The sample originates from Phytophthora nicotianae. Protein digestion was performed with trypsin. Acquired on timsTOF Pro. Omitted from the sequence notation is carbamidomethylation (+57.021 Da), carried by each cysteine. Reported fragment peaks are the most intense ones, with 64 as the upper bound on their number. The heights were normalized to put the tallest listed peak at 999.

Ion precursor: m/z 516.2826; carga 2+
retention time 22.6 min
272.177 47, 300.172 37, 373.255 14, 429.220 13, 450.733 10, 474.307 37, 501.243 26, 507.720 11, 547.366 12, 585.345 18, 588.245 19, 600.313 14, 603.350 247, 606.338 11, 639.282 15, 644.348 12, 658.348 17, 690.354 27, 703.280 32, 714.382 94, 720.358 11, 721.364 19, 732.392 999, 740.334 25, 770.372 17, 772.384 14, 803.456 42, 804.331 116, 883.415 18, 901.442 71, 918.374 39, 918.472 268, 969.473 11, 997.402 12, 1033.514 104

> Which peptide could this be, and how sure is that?
LWEETVVR (prob. 99%)

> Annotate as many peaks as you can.
a2: 272.177
b2: 300.172
y3: 373.255
b3: 429.220
y7-18^2: 450.733
y4: 474.307
y5-18: 585.345
y5: 603.350
y6-18: 714.382
y6: 732.392
y7-17: 901.442
y7: 918.472

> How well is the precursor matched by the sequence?
The theoretical value, m/z 516.2796, yields a relative error of +5.7 ppm.

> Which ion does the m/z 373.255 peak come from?
The ion at m/z 373.255 is y3, corresponding to the last 3 residues (VVR), charge 1+.